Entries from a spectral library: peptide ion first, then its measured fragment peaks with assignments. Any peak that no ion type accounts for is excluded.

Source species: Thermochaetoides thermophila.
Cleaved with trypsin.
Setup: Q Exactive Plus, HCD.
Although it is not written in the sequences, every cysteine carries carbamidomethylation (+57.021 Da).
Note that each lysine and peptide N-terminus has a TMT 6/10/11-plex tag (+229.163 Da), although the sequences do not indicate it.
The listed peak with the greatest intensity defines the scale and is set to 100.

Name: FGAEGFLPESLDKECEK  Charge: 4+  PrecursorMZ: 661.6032
120.080 21 Imm-F
199.107 6 PE-CO internal
227.102 7 PE internal
230.170 7 cleaved tag
296.123 1 PES-H2O internal
314.134 4 PES internal
376.275 6 y1+
377.237 1 b1+
434.259 1 b2+
505.296 4 b3+
542.244 2 PESLD internal
553.294 1 y15++++
564.966 15 y10+++
576.327 16 y5++
606.344 1 a4+
633.841 12 y6++
634.340 14 b4+
665.347 6 y3+
673.407 1 SLDK internal
690.384 7 y7++
691.359 46 b5+
724.895 1 y8-H2O++
733.899 26 y8++
789.416 4 y9-H2O++
794.390 5 y4+
798.419 14 y9++
810.433 21 a6+
837.941 3 y10-H2O++
838.429 64 b6+
846.946 100 y10++
899.499 1 PESLDK internal
903.488 3 y11++
923.519 4 a7+
951.512 21 b7+
P(correct): 99%

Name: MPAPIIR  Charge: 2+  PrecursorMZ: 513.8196
112.087 2 Imm-R-NH3
158.092 5 y1-NH3+
169.097 2 PA internal
175.119 49 y1+
183.149 3 PI-CO internal
211.144 4 PI internal
230.170 58 cleaved tag
266.149 2 PAP internal
271.176 12 y2-NH3+
288.202 3 y2+
324.227 3 PII internal
333.215 31 a1+
361.210 45 b1+
379.234 4 PAPI internal
458.264 2 b2+
481.313 11 y4-NH3+
492.317 3 PAPII internal
498.340 7 y4+
501.304 4 a3+
504.814 2 prec-H2O++
529.299 48 b3+
569.376 4 y5+
626.358 3 b4+
649.402 5 y6-NH3+
666.429 100 y6+
711.441 14 a5+
739.437 45 b5+
824.525 4 a6+
852.526 10 b6+
P(correct): 99%

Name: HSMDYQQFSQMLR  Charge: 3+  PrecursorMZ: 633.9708
104.053 3 Imm-M
110.071 3 Imm-H
120.081 16 Imm-F
136.075 42 Imm-Y
158.092 2 y1-NH3+
175.119 16 y1+
216.098 4 SQ internal
218.628 2 b2-H2O++
227.634 6 b2++
230.170 14 cleaved tag
251.102 9 DY-CO internal
257.124 2 QQ internal
271.176 3 y2-NH3+
279.096 3 DY internal
284.148 2 b3-H2O++
288.202 6 y2+
292.129 5 YQ internal
293.154 2 b3++
334.106 2 SMD internal
339.234 2 a1+
341.662 3 b4-H2O++
347.138 2 SQM internal
350.667 48 b4++
363.166 3 QFS internal
367.228 16 b1+
402.216 2 y3-NH3+
419.242 9 y3+
432.199 8 b5++
436.249 4 b2-H2O+
446.228 3 y7-H2O++
454.260 19 b2+
487.222 3 b6-H2O++
496.228 13 b6++
510.257 4 y8-H2O++
530.276 3 y4-NH3+
547.301 11 y4+
551.745 3 b7-NH3++
557.306 2 a3+
560.257 5 b7++
567.291 3 b3-H2O+
585.301 13 b3+
617.304 4 y5-NH3+
700.328 100 b4+
763.390 2 y6-H2O+
764.379 3 y6-NH3+
781.402 60 y6+
835.397 9 a5+
863.392 31 b5+
891.447 4 y7-H2O+
892.435 15 y7-NH3+
909.460 46 y7+
963.455 4 a6+
991.450 17 b6+
1020.492 13 y8-NH3+
1037.520 8 y8+
1119.506 3 b7+
P(correct): 99%